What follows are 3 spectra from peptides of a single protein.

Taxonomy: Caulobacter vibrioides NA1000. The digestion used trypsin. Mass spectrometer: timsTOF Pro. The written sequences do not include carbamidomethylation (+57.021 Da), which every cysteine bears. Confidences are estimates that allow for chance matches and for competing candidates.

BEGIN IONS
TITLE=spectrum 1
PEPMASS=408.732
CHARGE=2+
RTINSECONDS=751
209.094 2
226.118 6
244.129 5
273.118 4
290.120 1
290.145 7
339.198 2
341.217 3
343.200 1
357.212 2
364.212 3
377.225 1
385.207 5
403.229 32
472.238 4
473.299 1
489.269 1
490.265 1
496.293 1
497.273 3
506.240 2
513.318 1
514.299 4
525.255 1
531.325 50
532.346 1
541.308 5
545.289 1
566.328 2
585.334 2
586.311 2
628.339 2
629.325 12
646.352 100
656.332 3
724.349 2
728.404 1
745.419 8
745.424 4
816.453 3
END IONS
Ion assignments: y(2) +DR at 290.145 | y(3) +L at 403.229 | y(4) +K at 531.325 | y(5) +D at 646.352 | y(6) +V at 745.419 | y(2)-NH3 at 273.118 | y(4)-H2O at 513.318 | y(4)-NH3 at 514.299 | y(5)-H2O at 628.339 | y(5)-NH3 at 629.325 | y(6)-H2O(2+) at 364.212 | precursor at 816.453 | int DK at 244.129 | int DKL at 357.212 | int DKLD at 472.238
First choice: AVDKLDR (prob. 0.99)

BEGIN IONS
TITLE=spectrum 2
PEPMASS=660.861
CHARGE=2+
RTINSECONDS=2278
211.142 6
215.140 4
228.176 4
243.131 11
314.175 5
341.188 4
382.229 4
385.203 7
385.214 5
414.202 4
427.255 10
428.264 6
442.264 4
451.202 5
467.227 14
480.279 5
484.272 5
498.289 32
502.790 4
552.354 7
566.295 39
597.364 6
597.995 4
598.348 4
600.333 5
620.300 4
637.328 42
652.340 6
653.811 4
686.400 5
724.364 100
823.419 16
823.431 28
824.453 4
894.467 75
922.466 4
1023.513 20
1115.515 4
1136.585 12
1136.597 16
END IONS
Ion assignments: y(3) +YER at 467.227 | y(4) +V at 566.295 | y(5) +A at 637.328 | y(6) +S at 724.364 | y(7) +V at 823.431 | y(8) +A at 894.467 | y(9) +E at 1023.513 | y(10) +L at 1136.597 | b(4) at 427.255 | b(5) +A at 498.289 | b(6) +V at 597.364 | y(5)-NH3 at 620.300 | b(5)-H2O at 480.279
First choice: AILEAVSAVYER (prob. 0.99)

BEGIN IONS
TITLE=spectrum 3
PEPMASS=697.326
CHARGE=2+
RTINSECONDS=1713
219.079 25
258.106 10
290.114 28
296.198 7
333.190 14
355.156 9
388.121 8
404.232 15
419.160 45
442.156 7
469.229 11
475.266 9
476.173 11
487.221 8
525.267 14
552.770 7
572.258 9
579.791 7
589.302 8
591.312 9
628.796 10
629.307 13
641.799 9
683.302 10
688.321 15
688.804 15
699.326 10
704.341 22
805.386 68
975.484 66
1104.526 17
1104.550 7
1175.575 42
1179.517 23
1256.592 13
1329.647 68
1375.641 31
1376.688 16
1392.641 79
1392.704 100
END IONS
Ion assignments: y(2) +WK at 333.190 | y(3) +A at 404.232 | y(4) +A at 475.266 | y(5) +N at 589.302 | y(6) +D at 704.341 | y(7) +T at 805.386 | y(9) +GL at 975.484 | y(10) +E at 1104.526 | y(10)(2+) at 552.770 | y(11) +A at 1175.575 | b(2) +M(+15.99)A at 219.079 | b(3) +A at 290.114 | b(4) +E at 419.160 | b(5) +G at 476.173 | b(6)-CH4SO at 525.267 | precursor-H2O(2+) at 688.321 | precursor-NH3(2+) at 688.804 | int AEG at 258.106
First choice: M(+15.99)AAEGLTDNAAWK (prob. 0.99)

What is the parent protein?
Histidine--tRNA ligase (hisS, Q9A2P3).

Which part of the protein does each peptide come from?
AILEAVSAVYER (35-46), AVDKLDR (203-209), MAAEGLTDNAAWK (459-471).

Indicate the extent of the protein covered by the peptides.
The peptides cover 32 of the 495 residues, i.e. 6%.